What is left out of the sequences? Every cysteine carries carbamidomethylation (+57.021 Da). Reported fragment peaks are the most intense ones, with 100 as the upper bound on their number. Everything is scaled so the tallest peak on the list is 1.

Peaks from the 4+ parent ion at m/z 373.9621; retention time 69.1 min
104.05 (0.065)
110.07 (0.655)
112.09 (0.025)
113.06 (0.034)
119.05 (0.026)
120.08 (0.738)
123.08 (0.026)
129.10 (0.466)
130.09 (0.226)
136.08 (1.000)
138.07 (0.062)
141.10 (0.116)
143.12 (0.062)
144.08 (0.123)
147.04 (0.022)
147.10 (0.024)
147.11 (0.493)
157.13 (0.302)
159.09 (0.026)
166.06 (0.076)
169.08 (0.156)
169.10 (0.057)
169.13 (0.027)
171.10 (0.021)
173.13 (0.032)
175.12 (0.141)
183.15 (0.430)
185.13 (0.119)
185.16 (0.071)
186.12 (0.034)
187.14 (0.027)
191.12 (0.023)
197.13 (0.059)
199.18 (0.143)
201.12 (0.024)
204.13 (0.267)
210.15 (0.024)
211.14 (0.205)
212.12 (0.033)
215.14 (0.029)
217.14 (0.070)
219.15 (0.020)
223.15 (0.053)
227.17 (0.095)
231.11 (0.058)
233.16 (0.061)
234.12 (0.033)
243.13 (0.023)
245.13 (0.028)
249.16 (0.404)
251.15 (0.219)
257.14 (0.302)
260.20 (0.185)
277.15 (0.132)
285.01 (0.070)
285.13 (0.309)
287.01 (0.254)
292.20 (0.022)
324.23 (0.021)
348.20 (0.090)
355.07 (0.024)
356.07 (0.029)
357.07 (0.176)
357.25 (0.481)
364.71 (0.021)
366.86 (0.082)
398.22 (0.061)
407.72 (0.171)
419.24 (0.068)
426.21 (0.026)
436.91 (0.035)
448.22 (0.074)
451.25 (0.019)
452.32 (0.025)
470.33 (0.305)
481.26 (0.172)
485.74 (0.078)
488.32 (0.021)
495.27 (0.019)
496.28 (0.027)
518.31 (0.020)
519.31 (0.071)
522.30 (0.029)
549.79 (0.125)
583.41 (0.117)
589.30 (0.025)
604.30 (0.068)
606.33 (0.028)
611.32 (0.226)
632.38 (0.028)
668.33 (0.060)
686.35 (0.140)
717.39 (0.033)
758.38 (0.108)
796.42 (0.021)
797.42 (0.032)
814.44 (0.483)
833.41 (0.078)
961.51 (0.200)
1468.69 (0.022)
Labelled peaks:
* 110.07 = immonium H
* 112.09 = immonium R-NH3
* 120.08 = immonium F
* 129.10 = y1-H2O+
* 130.09 = y1-NH3+
* 147.11 = y1+
* 157.13 = a2+
* 185.13 = b2+
* 186.12 = y2-H2O+
* 204.13 = y2+
* 348.20 = int. PIH
* 366.86 = y9+++
* 398.22 = int. IHF
* 407.72 = y7++
* 419.24 = int. APIH
* 436.91 = y11+++
* 481.26 = y8++
* 495.27 = int. PIHF
* 549.79 = y9++
* 604.30 = y5+
* 606.33 = y10++
* 611.32 = int. PIRED
* 668.33 = int. PIREDG
* 717.39 = y6+
* 796.42 = y7-H2O+
* 797.42 = y7-NH3+
* 814.44 = y7+
* 961.51 = y8+
Candidates:
1. IAPIHFPIREDGK	0.50
2. IAPLHFPIREDGK	0.50
Leucine and isoleucine cannot be told apart here.

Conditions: Multi-omics study (metagenomics, metatranscriptomics, metabolomics and metaproteomics) of fecal microbiomes from people with Parkinson's disease, people with idiopathic REM sleep behaviour disorder (a prodrome of Parkinson's disease) and healthy controls. These runs are label-free metaproteomics of stool samples, aimed at functional differences of the gut microbiome between the groups. Sample conditions: organism: human gut metagenome; material: feces. Digest: trypsin. These spectra were measured on Q Exactive HF.